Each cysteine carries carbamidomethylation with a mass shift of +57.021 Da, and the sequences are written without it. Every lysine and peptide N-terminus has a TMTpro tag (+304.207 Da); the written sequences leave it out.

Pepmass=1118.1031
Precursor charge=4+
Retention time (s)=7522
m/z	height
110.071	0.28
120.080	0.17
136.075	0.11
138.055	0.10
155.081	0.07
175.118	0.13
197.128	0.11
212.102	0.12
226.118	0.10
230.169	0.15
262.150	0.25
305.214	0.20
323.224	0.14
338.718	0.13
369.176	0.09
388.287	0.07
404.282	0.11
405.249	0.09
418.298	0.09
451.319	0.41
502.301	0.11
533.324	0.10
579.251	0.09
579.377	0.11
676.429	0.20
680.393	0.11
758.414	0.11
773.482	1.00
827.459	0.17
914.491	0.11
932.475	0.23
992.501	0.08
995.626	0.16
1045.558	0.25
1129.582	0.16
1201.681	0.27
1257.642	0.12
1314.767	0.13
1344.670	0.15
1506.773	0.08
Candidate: VEFFSSQQSPSAALGQPPPPLPVIALPGVDDSYPPQK
Match confidence: 90%
Close rivals: nothing close
Mods: only the fixed ones
Chemical formula: C194[13C]14H320N44[15N]4O60
Precursor mass error: +0.4 ppm
Matched intensity: 61%
Protein: Chondroitin sulfate synthase 3 (Chsy3, Q5DTK1)
Protein positions: 203-239
Species: Mus musculus
Measured neutral mass: 4468.383 Da
Annotation:
- y1, 451.319
- y2, 579.377
- y3, 676.429
- y3²⁺, 338.718
- y4, 773.482
- y11, 1506.773
- b1, 404.282
- b2, 533.324
- b3, 680.393
- b4, 827.459
- b5, 914.491
- b7, 1129.582
- b8, 1257.642
- b9, 1344.670
- internal-PG, 155.081
- internal-PV, 197.128
- internal-QP, 226.118
- internal-PGVD, 369.176
- internal-PPPL, 405.249
- internal-PPPPL, 502.301
- Imm-F, 120.080
- Imm-Y, 136.075
- whole tag, 305.214

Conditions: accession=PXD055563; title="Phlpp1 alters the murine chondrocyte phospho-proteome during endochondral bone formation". The sample was sourced from Mus musculus. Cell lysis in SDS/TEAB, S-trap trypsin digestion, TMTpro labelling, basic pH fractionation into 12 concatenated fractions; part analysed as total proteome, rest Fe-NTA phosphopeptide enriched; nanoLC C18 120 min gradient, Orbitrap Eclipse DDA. Sample details: material: chondrocytes; extract: total protein (unenriched); fraction: 01. Proteins were cut into peptides with trypsin.